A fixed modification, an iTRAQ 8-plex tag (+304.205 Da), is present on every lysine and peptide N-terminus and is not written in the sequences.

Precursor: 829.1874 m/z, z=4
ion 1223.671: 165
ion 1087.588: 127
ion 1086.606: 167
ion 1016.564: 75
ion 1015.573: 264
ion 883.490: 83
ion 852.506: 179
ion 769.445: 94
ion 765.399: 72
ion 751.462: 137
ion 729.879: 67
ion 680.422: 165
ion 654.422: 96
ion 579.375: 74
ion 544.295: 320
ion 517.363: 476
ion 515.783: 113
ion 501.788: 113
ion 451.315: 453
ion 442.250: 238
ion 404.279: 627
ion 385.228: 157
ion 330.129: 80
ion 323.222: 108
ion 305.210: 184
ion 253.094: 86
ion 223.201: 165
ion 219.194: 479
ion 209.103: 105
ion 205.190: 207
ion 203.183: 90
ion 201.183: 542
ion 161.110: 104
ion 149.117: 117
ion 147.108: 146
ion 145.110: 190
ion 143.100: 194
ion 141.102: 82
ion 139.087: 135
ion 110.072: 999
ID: VIHDNFGIEEALM[Oxidation]TTVHAYTATQK - 99%
PTMs: oxidation on M13; Mass error: -2.1 ppm; Matched intensity: 67%; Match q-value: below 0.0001; Order not fixed by the main ion series: I8-E10, L12-V16
Peaks accounted for:
ion 1223.671: 165 <y8+>
ion 1087.588: 127 <b7+>
ion 1086.606: 167 <y7+>
ion 1016.564: 75 <n/a>
ion 1015.573: 264 <y6+>
ion 883.490: 83 <b5+>
ion 852.506: 179 <y5+>
ion 769.445: 94 <b4+>
ion 765.399: 72 <b11++>
ion 751.462: 137 <y4+>
ion 729.879: 67 <b10++>
ion 680.422: 165 <y3+>
ion 654.422: 96 <b3+>
ion 579.375: 74 <y2+>
ion 544.295: 320 <b7++>
ion 517.363: 476 <b2+>
ion 515.783: 113 <b6++>
ion 501.788: 113 <n/a>
ion 451.315: 453 <y1+>
ion 442.250: 238 <b5++>
ion 404.279: 627 <b1+>
ion 385.228: 157 <b4++>
ion 330.129: 80 <internal EEA>
ion 323.222: 108 <n/a>
ion 305.210: 184 <intact tag>
ion 253.094: 86 <internal HD>
ion 223.201: 165 <n/a>
ion 219.194: 479 <n/a>
ion 209.103: 105 <internal HA>
ion 205.190: 207 <n/a>
ion 203.183: 90 <n/a>
ion 201.183: 542 <n/a>
ion 161.110: 104 <n/a>
ion 149.117: 117 <n/a>
ion 147.108: 146 <n/a>
ion 145.110: 190 <n/a>
ion 143.100: 194 <n/a>
ion 141.102: 82 <n/a>
ion 139.087: 135 <n/a>
ion 110.072: 999 <immonium H>

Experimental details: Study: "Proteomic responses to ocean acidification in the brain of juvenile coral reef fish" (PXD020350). The sample material stems from Acanthochromis polyacanthus. Recorded for this sample: material: whole brain; time: juvenile, 5 weeks old; extract: protein, tryptic peptides, SCX fractionated; mixed channels: control and elevated CO2 (short-term, long-term, inter-generational) for sensitive and tolerant parental phenotypes. For digestion, trypsin was used. The measurements were made on Q Exactive HF.